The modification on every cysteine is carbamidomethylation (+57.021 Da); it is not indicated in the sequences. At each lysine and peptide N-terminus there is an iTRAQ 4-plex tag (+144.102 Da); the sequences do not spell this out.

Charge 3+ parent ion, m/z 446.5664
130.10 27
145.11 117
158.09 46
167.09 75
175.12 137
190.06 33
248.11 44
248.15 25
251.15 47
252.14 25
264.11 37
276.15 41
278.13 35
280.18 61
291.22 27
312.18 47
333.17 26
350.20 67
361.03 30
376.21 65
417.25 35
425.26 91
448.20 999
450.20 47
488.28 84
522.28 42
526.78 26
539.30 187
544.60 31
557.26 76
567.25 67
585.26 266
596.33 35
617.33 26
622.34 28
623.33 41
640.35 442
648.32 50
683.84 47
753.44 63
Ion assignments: whole tag 145.11, y1-NH3 158.09, y1 175.12, a1 248.15, int. HL 251.15, b1 276.15, y2 312.18, b2 333.17, y3 425.26, b3 448.20, y4-NH3 522.28, y4 539.30, a4 557.26, b4-H2O 567.25, b4 585.26, y5-H2O 622.34, y5-NH3 623.33, y5 640.35, y6 753.44
Leading candidate: MGDHLTNLHR
Confidence: 0.99
Modified residues: only the fixed ones
Share of listed intensity explained: 75%
Backbone bonds with an ion: 9 of 9
From protein: Ferritin light chain (FTL, P02792)
Residues: 145-154
Protein's organism: Homo sapiens
Neutral mass: 1336.677 Da
Order taken from the database: none

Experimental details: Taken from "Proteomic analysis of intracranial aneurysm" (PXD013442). Material from Homo sapiens was analysed. Conditions of this sample: material: brain vessel tissue; groups in itraq mix: control and three intracranial aneurysm subgroups (pooled). The digesting enzyme was trypsin. Spectra were acquired by HCD fragmentation; the instrument was LTQ Orbitrap.